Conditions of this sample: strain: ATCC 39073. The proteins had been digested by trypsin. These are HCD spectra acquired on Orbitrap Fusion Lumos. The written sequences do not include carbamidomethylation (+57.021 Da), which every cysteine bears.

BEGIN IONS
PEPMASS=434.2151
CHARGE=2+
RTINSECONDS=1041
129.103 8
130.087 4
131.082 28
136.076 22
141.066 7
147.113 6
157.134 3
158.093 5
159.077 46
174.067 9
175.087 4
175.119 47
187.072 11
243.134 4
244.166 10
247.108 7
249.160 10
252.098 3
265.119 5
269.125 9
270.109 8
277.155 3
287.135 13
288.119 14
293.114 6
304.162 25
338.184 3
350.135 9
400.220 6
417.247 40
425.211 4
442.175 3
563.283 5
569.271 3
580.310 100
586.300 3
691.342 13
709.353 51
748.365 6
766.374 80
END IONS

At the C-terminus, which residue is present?
Arginine, written R.

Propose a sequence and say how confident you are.
#1 TGEYIER (prob. 99%)

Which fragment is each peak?
a2 (131.082), imm Y (136.076), b2-H2O (141.066), y1-NH3 (158.093), b2 (159.077), y1 (175.119), int GE (187.072), int IE (243.134), int YI-CO (249.160), int EY-CO (265.119), b3-H2O (270.109), int YI (277.155), y2-NH3 (287.135), b3 (288.119), int EY (293.114), y2 (304.162), int GEY (350.135), y3-NH3 (400.220), y3 (417.247), precursor-H2O^2 (425.211), y4-NH3 (563.283), y4 (580.310), y5-H2O (691.342), y5 (709.353), y6-H2O (748.365), y6 (766.374)

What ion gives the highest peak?
At m/z 580.310: y4, corresponding to the last 4 residues (YIER), charge 1+.

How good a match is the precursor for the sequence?
m/z (calc) = 434.2140; error = +2.6 ppm.